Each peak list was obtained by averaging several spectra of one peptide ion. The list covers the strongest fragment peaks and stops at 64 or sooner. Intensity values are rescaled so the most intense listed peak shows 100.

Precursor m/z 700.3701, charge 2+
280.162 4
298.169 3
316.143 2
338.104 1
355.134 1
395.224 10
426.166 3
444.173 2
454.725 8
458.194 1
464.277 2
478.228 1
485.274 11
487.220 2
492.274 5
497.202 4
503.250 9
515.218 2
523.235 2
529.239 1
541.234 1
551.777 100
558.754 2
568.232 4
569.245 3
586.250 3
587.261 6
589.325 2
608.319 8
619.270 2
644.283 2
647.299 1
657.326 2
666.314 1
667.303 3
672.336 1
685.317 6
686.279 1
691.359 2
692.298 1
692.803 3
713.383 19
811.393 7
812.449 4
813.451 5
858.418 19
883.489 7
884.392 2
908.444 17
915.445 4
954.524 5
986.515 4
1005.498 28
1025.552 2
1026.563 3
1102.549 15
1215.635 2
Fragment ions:
ion	m/z
y5	485.27
y8 +PND	811.39
y9 +P	908.44
y9 2+	454.73
y10 +P	1005.50
y10 2+	503.25
y11 +P	1102.55
y11 2+	551.78
y12 +L	1215.64
y12 2+	608.32
b3 +SPL	298.17
b4 +P	395.22
b5 +P	492.27
b6 +P	589.33
b9 +PND	915.45
b3-H2O	280.16
a5	464.28
prec-H2O 2+	691.36
What it could be: {"SPLPPPPNDPAAAR": "fairly confident"}
PTMs: none
Calculated monoisotopic mass: 1398.7256 Da
Cleavages seen: 6 of 13
Order taken from the database: S1-P2, P7-D9, P10-R14

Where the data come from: The biological material was derived from Zea mays. The peptide ions were fragmented by CID.